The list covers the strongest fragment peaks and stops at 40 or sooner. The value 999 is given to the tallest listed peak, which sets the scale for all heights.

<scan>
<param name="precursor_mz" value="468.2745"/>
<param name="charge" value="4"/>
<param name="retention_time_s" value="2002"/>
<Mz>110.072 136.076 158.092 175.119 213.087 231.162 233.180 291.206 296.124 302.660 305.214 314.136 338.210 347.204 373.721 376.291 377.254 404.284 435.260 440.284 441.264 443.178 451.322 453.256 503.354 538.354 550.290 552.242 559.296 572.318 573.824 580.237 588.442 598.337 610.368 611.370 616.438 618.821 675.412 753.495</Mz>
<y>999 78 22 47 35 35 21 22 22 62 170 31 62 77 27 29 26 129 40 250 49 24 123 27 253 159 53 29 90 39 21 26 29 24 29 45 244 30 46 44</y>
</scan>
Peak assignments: y1 +K[+304.2071] (451.322), y2 +S (538.354), y3 +H (675.412), y3 2+ (338.210), y5 2+ +TE (453.256), y7 2+ +PD (559.296), b1 +[+304.2071]-V (404.284), b2 +V (503.354), b3 +L (616.438), b4 +H (753.495), b4 2+ (377.254), b8 2+ (598.337), y7-H2O 2+ (550.290), y8-H2O 2+ (618.821), a1 (376.291), a3 (588.442), int. PD (213.087), int. PDT-H2O (296.124), int. PDT (314.136), int. PDTE (443.178), int. PDTEH (580.237), imm H (110.072), intact tag (305.214)
Ranking:
1. [+304.2071]-VVLHPDTEHSK[+304.2071] [99%]
Mods: a TMTpro tag on the N-terminus and a TMTpro tag on K11; Chemical formula: C71[13C]14H138N18[15N]4O24; Theoretical neutral mass: 1869.0605 Da; Cleavages seen: 8 of 10; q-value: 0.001; Protein match: RNA-binding protein 28 (Rbm28, Q8CGC6); Order not shown by the fragments: P5-D6, T7-E8

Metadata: The material is from Mus musculus. Recorded for this sample: material: whole brain. The protease here was trypsin. Setup: Q Exactive HF-X, HCD.